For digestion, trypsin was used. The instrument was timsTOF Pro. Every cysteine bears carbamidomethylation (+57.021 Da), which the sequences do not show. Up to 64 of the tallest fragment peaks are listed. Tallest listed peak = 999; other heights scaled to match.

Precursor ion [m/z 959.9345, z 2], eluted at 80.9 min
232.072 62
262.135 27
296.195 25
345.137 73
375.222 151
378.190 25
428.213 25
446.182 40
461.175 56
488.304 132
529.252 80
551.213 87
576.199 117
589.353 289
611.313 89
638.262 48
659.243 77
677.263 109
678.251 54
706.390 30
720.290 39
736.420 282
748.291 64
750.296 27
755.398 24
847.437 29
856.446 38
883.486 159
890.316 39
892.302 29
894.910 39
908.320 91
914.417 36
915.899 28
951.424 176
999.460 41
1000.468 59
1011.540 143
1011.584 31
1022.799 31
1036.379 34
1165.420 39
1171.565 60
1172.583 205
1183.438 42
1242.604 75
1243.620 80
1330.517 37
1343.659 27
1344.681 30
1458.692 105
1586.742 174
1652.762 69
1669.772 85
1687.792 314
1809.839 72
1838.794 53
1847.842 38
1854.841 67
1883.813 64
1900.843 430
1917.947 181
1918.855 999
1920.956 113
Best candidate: ACTQDTACQFFTLLDK (99%)
Chemical formula: C82H127N21O28S2
Mass error: -2.9 ppm
Intensity explained: 65%
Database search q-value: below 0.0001
Neutral mass: 1917.854 Da
Explained peaks:
232.072,b2
262.135,y2
345.137,int. TQD
375.222,y3
446.182,int. TQDT
461.175,b4
488.304,y4
576.199,b5
589.353,y5
659.243,b6-H2O
677.263,b6
720.290,a7
736.420,y6
748.291,b7
883.486,y7
890.316,b8-H2O
908.320,b8
915.899,y15-NH3++
951.424,precursor-NH3++
1011.540,y8
1036.379,b9
1165.420,b10-H2O
1171.565,y9
1183.438,b10
1242.604,y10
1330.517,b11
1343.659,y11
1458.692,y12
1586.742,y13
1669.772,y14-H2O
1687.792,y14
1847.842,y15
1918.855,precursor